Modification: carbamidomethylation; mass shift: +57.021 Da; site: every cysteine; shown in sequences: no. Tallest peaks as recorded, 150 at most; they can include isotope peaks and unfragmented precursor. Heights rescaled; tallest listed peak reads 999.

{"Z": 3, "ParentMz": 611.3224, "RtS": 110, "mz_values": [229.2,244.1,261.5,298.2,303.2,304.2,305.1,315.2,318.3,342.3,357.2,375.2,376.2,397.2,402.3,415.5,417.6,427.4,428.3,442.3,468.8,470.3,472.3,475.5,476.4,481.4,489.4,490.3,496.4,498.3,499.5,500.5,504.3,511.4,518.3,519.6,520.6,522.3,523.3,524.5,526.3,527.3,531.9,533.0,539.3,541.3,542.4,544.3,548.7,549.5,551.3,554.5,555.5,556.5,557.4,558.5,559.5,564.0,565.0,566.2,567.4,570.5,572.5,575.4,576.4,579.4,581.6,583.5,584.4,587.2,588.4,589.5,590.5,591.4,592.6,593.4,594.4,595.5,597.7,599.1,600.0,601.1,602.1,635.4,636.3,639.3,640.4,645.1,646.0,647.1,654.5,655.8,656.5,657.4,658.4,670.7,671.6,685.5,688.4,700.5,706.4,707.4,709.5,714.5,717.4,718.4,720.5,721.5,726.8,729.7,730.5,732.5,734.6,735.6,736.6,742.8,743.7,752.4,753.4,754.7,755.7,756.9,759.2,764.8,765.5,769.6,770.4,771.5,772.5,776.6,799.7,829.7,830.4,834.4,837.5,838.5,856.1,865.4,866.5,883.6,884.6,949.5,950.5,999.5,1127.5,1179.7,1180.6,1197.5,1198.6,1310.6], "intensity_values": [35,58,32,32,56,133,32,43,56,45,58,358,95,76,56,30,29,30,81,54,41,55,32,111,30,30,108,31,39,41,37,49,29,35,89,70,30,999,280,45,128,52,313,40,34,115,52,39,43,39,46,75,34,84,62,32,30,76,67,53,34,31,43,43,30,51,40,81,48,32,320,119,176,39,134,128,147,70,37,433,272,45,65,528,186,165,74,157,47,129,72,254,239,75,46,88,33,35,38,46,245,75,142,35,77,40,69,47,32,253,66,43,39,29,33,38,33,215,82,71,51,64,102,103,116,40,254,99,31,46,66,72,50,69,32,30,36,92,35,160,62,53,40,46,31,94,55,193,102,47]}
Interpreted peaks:
304.2,y_2 +ER
375.2,y_3 +A
522.3,y_4 +F
635.4,y_5 +L
706.4,y_6 +A
834.4,y_7 +Q
949.5,y_8 +D
475.5,y_8^2
531.9,y_9^2 +L
588.4,y_10^2 +L
645.1,y_11^2 +L
709.5,y_12^2 +E
759.2,y_13^2 +V
544.3,b_4
770.4,b_6 +LL
883.6,b_7 +L
1197.5,b_10 +DQA
599.1,b_10^2
655.8,b_11^2 +L
729.7,b_12^2 +F
357.2,y_3-H2O
688.4,y_6-H2O
298.2,b_2-H2O
397.2,b_3-H2O
526.3,b_4-H2O
639.3,b_5-H2O
752.4,b_6-H2O
1179.7,b_10-H2O
590.5,b_10-H2O^2
647.1,b_11-H2O^2
376.2,y_3 iso1
523.3,y_4 iso1
527.3,b_4-H2O iso1
636.3,y_5 iso1
640.4,b_5-H2O iso1
707.4,y_6 iso1
753.4,b_6-H2O iso1
771.5,b_6 iso1
884.6,b_7 iso1
950.5,y_8 iso1
1198.6,b_10 iso1
Match: EWVELLLDQALFAER (prob. 0.99)
Mods: none | Elemental formula: C85H130N20O25 | Calculated mass: 1830.9516 Da | Backbone bonds with an ion: 12 of 14 | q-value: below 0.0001 | Precursor neutral mass: 1830.945 Da

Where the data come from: Cleavage enzyme: trypsin. These spectra were measured on LTQ Orbitrap Velos. MS2 resolution: low (0.5 m/z tolerance).